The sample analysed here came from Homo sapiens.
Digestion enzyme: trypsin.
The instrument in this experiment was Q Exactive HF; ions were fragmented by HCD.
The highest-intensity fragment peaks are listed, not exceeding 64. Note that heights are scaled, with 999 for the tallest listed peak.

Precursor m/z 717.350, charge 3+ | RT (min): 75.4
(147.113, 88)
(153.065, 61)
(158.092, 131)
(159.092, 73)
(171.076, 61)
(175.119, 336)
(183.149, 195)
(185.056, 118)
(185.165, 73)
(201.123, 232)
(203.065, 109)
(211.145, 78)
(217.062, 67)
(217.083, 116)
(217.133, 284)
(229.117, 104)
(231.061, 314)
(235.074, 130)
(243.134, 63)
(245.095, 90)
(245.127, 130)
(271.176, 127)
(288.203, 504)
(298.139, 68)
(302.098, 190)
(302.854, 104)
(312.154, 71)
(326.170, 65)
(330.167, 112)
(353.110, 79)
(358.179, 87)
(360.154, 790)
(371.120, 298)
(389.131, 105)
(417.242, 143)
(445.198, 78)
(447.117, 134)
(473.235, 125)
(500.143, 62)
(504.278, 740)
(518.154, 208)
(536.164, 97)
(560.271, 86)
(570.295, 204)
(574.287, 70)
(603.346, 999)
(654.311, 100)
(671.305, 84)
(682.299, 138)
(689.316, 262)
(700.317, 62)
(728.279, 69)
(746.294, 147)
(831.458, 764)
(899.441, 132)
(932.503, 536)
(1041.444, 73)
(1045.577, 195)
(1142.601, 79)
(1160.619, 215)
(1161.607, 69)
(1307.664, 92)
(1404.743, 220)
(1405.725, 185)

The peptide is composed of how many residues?
Peptide length = 19 residues.

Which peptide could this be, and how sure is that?
DDASM(+15.99)PLPFDLTDIVSELR 99%

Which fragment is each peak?
175.119	y1
288.203	y2
417.242	y3
504.278	y4
603.346	y5
831.458	y7
932.503	y8
1045.577	y9
1160.619	y10
1404.743	y12
231.061	b2
302.098	b3
389.131	b4
536.164	b5
746.294	b7
158.092	y1-NH3
271.176	y2-NH3
1142.601	y10-H2O
371.120	b4-H2O
518.154	b5-H2O
682.299	b7-CH4SO
203.065	a2
183.149	PL-CO internal
201.123	DL-CO internal
211.145	PL internal
217.062	SM(+15.99)-H2O internal
217.083	TD internal
217.133	PF-CO internal
229.117	DL internal
235.074	SM(+15.99) internal
243.134	EL internal
245.095	M(+15.99)P internal
245.127	PF internal
312.154	DLT-H2O internal
330.167	DLT internal
358.179	M(+15.99)PL internal
360.154	PFD internal
473.235	LPFD internal
570.295	PLPFD internal
574.287	PFDLT internal
689.316	PFDLTD internal